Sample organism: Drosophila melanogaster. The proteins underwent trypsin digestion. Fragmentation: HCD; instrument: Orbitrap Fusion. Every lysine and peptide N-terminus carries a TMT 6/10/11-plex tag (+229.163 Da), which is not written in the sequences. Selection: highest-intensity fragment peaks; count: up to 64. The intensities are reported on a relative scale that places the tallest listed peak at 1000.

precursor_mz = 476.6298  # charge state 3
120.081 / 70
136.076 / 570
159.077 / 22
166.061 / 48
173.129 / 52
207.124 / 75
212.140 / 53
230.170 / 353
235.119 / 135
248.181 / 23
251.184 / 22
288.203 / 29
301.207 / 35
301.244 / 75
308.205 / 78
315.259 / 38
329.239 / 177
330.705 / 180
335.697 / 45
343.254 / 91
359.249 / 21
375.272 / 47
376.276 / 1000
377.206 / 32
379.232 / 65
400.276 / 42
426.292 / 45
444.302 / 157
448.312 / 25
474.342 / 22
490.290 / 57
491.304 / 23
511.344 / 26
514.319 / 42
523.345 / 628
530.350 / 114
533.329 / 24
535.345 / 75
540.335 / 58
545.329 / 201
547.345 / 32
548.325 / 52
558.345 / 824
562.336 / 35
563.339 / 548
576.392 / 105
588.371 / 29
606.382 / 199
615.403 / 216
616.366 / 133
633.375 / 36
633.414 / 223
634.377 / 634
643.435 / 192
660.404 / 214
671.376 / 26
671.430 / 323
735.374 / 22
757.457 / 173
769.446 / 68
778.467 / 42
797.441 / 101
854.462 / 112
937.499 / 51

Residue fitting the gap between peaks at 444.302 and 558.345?
Peak-to-peak difference 114.043; matches asparagine (N), residue mass 114.043.

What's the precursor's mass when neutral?
Using (m/z − 1.00728) × 3, the mass is 1426.868 Da.

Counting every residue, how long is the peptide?
8 residues long.

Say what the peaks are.
y1+ at 376.28, y2+ at 523.35, y3+ at 660.40, y3++ at 330.71, y4+ at 757.46, y4++ at 379.23, b1+ at 343.25, b2+ at 444.30, b3+ at 558.35, b4+ at 671.43, y1-NH3+ at 359.25, b2-H2O+ at 426.29, b3-H2O+ at 540.34, a1+ at 315.26, a3+ at 530.35, a4+ at 643.44, int. PH-CO at 207.12, int. PH at 235.12, F immonium at 120.08, cleaved tag at 230.17

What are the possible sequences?
LTNIPHFK
Confidence in the match: 99%

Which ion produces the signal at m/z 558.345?
The peak at m/z 558.345 is assigned to b3+, which represents the first 3 residues (LTN), charge 1+.

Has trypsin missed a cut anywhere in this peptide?
No missed sites.

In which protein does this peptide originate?
Zinc finger protein ZPR1 (Zpr1, Q9W379), residues 274 to 281.

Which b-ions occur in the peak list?
b1, b2, b3 and b4.